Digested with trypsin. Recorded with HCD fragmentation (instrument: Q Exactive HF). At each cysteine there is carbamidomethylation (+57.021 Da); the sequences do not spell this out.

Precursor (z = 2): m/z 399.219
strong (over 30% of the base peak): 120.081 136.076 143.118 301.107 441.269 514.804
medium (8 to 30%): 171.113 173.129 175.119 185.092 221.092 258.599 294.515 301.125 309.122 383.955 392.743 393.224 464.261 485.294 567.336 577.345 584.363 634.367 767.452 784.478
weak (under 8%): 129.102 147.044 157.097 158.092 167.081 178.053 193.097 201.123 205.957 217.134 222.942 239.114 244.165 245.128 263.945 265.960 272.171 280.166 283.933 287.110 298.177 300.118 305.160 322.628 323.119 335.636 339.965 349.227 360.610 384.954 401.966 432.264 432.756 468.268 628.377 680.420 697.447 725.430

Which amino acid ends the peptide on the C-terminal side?
R, that is, arginine.

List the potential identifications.
YGLAAFR
Probability correct: 99%

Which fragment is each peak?
120.081  immonium F
136.076  immonium Y
158.092  y1-NH3
175.119  y1
193.097  a2
221.092  b2
305.160  y2-NH3
393.224  y3
464.261  y4
577.345  y5
634.367  y6

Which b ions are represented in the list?
b2.

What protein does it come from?
Regulator of G-protein signaling 2 (RGS2, P41220), residues 92 to 98.

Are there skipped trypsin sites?
No.